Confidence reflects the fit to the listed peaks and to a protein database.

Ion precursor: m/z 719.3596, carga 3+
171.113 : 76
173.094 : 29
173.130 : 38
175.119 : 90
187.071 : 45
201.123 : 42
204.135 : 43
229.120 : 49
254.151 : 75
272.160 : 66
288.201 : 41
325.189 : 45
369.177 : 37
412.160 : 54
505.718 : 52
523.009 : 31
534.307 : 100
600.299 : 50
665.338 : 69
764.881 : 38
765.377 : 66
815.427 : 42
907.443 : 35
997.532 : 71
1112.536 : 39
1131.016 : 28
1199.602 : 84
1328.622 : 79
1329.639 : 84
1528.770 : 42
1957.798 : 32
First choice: GLTAGEVTVESN[Deamidated]GFKMPVYR
Match probability: 0.98
Modified residues: deamidation on N12 | Chemical formula: C95H150N24O31S | Intensity explained: 73% | Source protein: Carboxymethylenebutenolidase (Dienelactone hydrolase) (Rmet_2622, Q1LK27) | Precursor neutral mass: 2155.057 Da
Annotation:
| m/z | ion |
|---|---|
| 534.307 | y(4) |
| 175.119 | y(1) |
| 1199.602 | y(10) |
| 1328.622 | y(11) |
| 171.113 | b(2) |
| 254.151 | b(3)-H2O |
| 997.532 | y(8) |
| 665.338 | y(5) |
| 765.377 | y(13)++ 13C |
| 272.160 | b(3) |
| 600.299 | y(10)++ |
| 229.120 | internal-EV |
| 187.071 | internal-GE |
| 325.189 | b(4)-H2O |
| 201.123 | internal-VT |
| 1528.770 | y(13) |
| 1112.536 | y(9) |
| 764.881 | y(13)++ |
| 173.130 | internal-VT-CO |
| 907.443 | y(16)++ |
| 173.094 | internal-TA |

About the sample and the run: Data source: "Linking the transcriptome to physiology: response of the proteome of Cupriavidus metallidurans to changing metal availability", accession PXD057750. This sample is of Cupriavidus metallidurans CH34 origin. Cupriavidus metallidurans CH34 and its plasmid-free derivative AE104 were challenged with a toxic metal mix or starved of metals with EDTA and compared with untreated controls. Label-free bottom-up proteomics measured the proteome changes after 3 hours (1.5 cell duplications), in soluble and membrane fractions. The proteins were cleaved with trypsin. Mass spectrometer: Orbitrap Exploris 480. Fragmentation method: HCD.